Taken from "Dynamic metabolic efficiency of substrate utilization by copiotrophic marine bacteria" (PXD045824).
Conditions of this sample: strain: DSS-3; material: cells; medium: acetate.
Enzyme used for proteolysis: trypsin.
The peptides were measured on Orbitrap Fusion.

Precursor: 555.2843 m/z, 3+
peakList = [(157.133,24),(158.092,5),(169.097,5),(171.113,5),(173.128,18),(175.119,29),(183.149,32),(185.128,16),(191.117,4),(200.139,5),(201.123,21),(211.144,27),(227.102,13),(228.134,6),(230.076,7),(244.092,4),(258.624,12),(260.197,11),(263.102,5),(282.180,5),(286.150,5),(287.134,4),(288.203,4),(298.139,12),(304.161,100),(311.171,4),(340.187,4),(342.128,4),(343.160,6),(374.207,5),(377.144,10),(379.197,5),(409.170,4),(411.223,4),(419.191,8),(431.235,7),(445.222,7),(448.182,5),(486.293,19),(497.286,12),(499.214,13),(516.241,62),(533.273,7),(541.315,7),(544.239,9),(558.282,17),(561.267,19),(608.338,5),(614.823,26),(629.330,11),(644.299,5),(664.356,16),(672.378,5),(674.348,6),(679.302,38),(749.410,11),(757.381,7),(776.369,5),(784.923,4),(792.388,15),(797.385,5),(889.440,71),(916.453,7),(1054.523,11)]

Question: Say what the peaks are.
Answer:
175.119: y1
304.161: y2
419.191: y3
516.241: y4
258.624: y4++
679.302: y5
792.388: y6
889.440: y7
445.222: y7++
185.128: b2
561.267: b5
674.348: b6
158.092: y1-NH3
286.150: y2-H2O
287.134: y2-NH3
499.214: y4-NH3
544.239: b5-NH3
757.381: b7-H2O
157.133: a2
533.273: a5
183.149: int. PL-CO
200.139: int. NL-CO
211.144: int. PL
228.134: int. NL
230.076: int. DN
263.102: int. FD
342.128: int. PDE
343.160: int. DNL
374.207: int. PLY
377.144: int. FDN
448.182: int. AFDN

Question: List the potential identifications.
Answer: IAFDNLTPLYPDER (confident)

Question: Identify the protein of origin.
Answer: Transcription termination factor Rho (rho, Q5LLM8, Ruegeria pomeroyi), residues 136 to 149.

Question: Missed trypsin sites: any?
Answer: No missed sites.